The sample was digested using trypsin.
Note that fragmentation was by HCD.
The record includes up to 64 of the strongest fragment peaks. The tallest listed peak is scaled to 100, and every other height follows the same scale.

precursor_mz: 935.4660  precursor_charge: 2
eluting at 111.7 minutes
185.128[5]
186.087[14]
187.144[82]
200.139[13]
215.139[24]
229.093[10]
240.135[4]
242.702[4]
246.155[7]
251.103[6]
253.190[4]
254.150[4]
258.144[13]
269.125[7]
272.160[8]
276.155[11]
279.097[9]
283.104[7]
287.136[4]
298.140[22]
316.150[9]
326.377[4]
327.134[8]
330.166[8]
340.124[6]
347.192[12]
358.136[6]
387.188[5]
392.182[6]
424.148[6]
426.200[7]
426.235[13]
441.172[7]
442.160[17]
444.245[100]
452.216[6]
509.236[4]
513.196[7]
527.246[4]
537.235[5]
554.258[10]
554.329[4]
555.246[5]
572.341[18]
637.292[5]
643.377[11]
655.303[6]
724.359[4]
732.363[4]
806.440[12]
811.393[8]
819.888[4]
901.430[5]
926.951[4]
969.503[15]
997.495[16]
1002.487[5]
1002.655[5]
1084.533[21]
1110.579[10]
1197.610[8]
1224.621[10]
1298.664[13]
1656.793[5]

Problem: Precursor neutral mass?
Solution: The expression (m/z − 1.00728) × 2 evaluates to 1868.917 Da.

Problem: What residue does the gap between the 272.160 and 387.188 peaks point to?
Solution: They sit 115.028 apart, and that matches aspartate (D) (residue mass 115.027).

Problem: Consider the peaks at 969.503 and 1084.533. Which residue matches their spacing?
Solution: Peak-to-peak difference 115.030; matches aspartate (D), residue mass 115.027.

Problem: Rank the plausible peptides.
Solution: TLGDGQTIDYYAKPAEK
P(correct): 0.99

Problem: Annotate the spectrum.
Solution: y2 = 276.16 | y3 = 347.19 | y4 = 444.25 | y5 = 572.34 | y6 = 643.38 | y7 = 806.44 | y8 = 969.50 | y9 = 1084.53 | y10 = 1197.61 | y11 = 1298.66 | b2 = 215.14 | b3 = 272.16 | b4 = 387.19 | b9 = 901.43 | y2-H2O = 258.14 | y3-NH3 = 330.17 | y4-H2O = 426.24 | y5-H2O = 554.33 | y15-NH3^2+ = 819.89 | b3-H2O = 254.15 | b5-H2O = 426.20 | b6-H2O = 554.26 | b6-NH3 = 555.25 | b7-H2O = 655.30 | a2 = 187.14 | p-NH3^2+ = 926.95 | GQ internal = 186.09 | AK internal = 200.14 | DY-CO internal = 251.10 | GQT-H2O internal = 269.13 | DY internal = 279.10 | GQT internal = 287.14 | PAE internal = 298.14 | YY internal = 327.13 | GDGQ internal = 358.14 | IDY internal = 392.18 | DYY internal = 442.16 | DYYA internal = 513.20

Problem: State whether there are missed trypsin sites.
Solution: No, none.